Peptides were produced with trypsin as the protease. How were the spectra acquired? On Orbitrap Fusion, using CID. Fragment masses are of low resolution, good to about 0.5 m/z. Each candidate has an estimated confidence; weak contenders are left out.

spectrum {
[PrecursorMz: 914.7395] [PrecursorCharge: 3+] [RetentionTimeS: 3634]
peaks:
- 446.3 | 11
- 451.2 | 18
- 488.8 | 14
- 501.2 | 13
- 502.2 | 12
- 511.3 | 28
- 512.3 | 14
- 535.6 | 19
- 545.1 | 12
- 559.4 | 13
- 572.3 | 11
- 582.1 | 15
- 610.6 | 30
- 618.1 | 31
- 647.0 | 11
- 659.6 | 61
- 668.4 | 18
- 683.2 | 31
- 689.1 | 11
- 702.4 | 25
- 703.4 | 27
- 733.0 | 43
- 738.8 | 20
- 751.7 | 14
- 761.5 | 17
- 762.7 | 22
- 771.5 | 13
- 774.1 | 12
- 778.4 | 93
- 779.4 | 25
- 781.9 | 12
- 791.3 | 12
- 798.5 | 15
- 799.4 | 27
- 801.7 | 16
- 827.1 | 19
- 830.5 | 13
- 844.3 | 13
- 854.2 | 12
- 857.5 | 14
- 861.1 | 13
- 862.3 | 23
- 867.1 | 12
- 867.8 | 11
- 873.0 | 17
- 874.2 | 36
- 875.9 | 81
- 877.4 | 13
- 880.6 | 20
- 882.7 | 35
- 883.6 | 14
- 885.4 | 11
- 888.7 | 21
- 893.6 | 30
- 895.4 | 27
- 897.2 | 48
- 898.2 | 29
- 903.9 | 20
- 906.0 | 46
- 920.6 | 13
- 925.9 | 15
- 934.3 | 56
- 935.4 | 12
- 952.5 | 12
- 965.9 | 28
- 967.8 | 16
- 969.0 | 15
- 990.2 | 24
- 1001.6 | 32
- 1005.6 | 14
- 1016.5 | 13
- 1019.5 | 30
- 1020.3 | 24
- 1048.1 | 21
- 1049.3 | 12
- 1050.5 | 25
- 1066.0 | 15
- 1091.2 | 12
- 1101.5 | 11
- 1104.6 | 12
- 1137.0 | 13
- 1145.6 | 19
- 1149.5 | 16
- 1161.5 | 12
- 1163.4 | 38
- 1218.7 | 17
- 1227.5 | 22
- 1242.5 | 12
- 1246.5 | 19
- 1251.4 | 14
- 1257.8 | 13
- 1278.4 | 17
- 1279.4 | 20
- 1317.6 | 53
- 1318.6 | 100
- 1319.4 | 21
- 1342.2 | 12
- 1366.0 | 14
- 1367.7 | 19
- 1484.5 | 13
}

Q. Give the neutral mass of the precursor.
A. 2741.197 Da, calculated as (m/z − 1.00728) × 3.

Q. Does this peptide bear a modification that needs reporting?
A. Yes, it carries carbamidomethylation on C11 and carbamidomethylation on C20.

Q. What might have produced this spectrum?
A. EPAPEPVAEVC[+57.0215]ADVDNDGVC[+57.0215]DNVDR
Match probability: 99%

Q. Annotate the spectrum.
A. 778.4 y6, 934.3 y8, 733.0 b14++, 1163.4 y10, 683.2 b13++, 618.1 y5, 1019.5 b10, 779.4 y6 isotope, 1020.3 b10 isotope, 862.3 y15++, 1278.4 y11, 877.4 y7, 791.3 b8, 1161.5 b11-H2O, 935.4 y8 isotope

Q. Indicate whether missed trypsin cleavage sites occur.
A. No, none.

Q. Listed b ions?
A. b8, b10, b13 and b14.

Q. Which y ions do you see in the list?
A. y5, y6, y7, y8, y10, y11 and y15.